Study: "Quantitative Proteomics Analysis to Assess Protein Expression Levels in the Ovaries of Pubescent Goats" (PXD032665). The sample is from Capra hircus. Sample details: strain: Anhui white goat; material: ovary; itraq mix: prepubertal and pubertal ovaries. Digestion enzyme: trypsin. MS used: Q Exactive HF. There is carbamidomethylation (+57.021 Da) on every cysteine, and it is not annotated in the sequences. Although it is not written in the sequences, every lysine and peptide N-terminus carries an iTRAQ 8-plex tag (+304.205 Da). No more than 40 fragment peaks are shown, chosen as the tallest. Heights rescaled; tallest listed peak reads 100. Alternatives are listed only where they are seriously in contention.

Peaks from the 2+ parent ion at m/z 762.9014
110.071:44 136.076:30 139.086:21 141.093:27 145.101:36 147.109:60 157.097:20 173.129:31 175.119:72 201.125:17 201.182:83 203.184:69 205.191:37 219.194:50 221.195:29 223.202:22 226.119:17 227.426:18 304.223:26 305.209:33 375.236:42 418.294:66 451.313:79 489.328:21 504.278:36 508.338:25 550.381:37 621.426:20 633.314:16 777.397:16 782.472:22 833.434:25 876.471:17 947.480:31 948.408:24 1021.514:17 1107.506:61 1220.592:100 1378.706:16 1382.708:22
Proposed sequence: LCNSLEESIR (confidence 99%)
Formula: C56[13C]7H109N18[15N]O22S
Mass error: -2.5 ppm
Bonds covered: 7 of 9
Precursor neutral mass: 1523.788 Da
Order not fixed by the main ion series: S4-L5, S8-I9
Peak annotations: 175.119 [y1]; 375.236 [y3]; 504.278 [y4]; 633.314 [y5]; 833.434 [y7]; 947.480 [y8]; 1107.506 [y9]; 418.294 [b1]; 1021.514 [b6]; 1220.592 [b8-17]; 305.209 [whole tag]